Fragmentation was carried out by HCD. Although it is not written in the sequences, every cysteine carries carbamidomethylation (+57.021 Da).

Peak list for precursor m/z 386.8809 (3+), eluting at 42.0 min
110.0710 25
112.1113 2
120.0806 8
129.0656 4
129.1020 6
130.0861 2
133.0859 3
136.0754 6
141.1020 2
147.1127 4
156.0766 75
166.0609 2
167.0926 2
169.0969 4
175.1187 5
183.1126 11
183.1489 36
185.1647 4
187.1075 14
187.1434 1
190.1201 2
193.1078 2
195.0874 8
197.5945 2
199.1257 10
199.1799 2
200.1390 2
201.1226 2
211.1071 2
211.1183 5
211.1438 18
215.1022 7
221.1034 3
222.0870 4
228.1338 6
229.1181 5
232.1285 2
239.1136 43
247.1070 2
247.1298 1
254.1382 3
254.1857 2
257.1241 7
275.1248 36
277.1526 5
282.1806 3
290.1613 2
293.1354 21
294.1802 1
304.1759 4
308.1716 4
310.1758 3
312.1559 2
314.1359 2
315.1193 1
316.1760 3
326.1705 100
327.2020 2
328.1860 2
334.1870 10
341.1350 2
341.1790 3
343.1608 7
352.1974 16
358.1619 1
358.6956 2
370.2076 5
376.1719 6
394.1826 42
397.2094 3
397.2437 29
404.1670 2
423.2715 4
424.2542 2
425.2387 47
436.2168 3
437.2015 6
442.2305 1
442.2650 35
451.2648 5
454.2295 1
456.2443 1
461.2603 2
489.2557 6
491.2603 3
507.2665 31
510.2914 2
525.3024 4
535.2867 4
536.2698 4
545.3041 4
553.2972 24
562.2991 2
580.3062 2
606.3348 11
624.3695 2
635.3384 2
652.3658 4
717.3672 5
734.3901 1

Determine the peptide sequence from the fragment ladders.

A neutral mass of 1157.621 Da follows from the precursor at m/z 386.8809 with charge 3+.

Reading from the C-terminal end, the y series starts at water plus a proton (19.018):
y1 156.0766: +137.0588 = H
y2 293.1354: +137.0588 = H
y3 394.1826: +101.0472 = T
y4 507.2665: +113.0839 = L/I
y5 606.3348: +99.0683 = V
y6 734.3901: +128.0553 = Q
Interval from the last y ion to the full peptide (MH+): 424.24 = a gap that this step does not resolve

The b series is read from the N-terminus and starts from a proton (1.007):
b2 211.1438: +210.1365 = tentatively L/I + P, order unknown
b3 326.1705: +115.0267 = D
b4 425.2387: +99.0682 = V
b5 553.2972: +128.0585 = Q
b6 652.3658: +99.0686 = V

So far the sequence reads {210.1365}DVQVLTHH, with masses in place of the unread parts. Read L as L or I.

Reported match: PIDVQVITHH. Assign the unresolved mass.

210.1365 = PI (calculated 210.137)
Its calculated mass is 1157.619 Da, and the precursor gives 1157.621.

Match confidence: secure, 99%
Fragment ions:
| m/z | ion |
|---|---|
| 326.1705 | b3 |
| 156.0766 | y1 |
| 425.2387 | b4 |
| 239.1136 | int(TH) |
| 394.1826 | y3 |
| 183.1489 | a2 |
| 275.1248 | y2-18 |
| 442.2650 | int(QVIT) |
| 507.2665 | y4 |
| 397.2437 | a4 |
| 110.0710 | immonium H |
| 553.2972 | b5 |
| 293.1354 | y2 |
| 211.1438 | b2 |
| 352.1974 | int(ITH) |
| 187.1075 | int(DV-28) |
| 606.3348 | y5 |
| 334.1870 | int(ITH-18) |
| 215.1022 | int(DV) |
| 343.1608 | int(DVQ) |
| 489.2557 | y4-18 |
| 228.1338 | int(VQ) |
| 376.1719 | y3-18 |
| 717.3672 | y6-17 |
| 229.1181 | int(ID) |
| 451.2648 | int(VITH) |
| 211.1183 | int(TH-28) |
| 536.2698 | b5-17 |
| 535.2867 | b5-18 |
| 652.3658 | b6 |
| 525.3024 | a5 |
| 254.1382 | y4(2+) |
| 221.1034 | int(TH-18) |
| 635.3384 | b6-17 |
| 197.5945 | y3(2+) |
| 328.1860 | int(IDV) |
| 327.2020 | int(VQV) |
| 624.3695 | a6 |
| 201.1226 | int(ID-28) |
| 358.6956 | y6-18(2+) |
| 200.1390 | int(VQ-28) |
| 734.3901 | y6 |
| 456.2443 | int(IDVQ) |
| 442.2305 | int(DVQV) |